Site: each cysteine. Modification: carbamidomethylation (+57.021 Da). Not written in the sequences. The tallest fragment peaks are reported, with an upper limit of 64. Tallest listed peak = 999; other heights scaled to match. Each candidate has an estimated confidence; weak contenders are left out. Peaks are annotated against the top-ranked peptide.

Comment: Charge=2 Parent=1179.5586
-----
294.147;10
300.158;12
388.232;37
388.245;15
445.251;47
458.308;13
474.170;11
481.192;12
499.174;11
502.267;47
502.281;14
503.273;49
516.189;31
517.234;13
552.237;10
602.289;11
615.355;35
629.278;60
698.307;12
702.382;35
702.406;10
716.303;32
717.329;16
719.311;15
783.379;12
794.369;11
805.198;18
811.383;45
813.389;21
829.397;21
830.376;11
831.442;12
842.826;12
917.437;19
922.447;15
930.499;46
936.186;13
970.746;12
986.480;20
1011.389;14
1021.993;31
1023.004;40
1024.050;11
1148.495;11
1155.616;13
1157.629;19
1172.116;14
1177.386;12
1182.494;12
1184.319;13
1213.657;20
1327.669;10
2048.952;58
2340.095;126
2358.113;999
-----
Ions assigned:
388.232 → y4
445.251 → y5
502.267 → y6
615.355 → y7
702.382 → y8
831.442 → y9
930.499 → y10
1155.616 → y13
1327.669 → y15
986.480 → y21++
1021.993 → y22++
516.189 → b5
629.278 → b6
716.303 → b7
829.397 → b8
813.389 → y18-NH3++
698.307 → b7-H2O
811.383 → b8-H2O
2358.113 → precursor
Best candidate: GEEAELSISDDGPGAVESLGGGVGR
Posterior probability: 0.99
Could also be: -
Modifications: none; Chemical formula: C96H156N28O41; Backbone bonds with an ion: 15 of 24; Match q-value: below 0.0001; Taxon: Caulobacter vibrioides; Order not fixed by the main ion series: G1-E3, S9-D10, D11-G12, P13-A15, G22-R25

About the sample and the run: The specimen is from Caulobacter vibrioides NA1000. Sample details: strain: NA1000; material: whole cells. The digestion used trypsin. Tandem mass spectra were obtained on timsTOF Pro.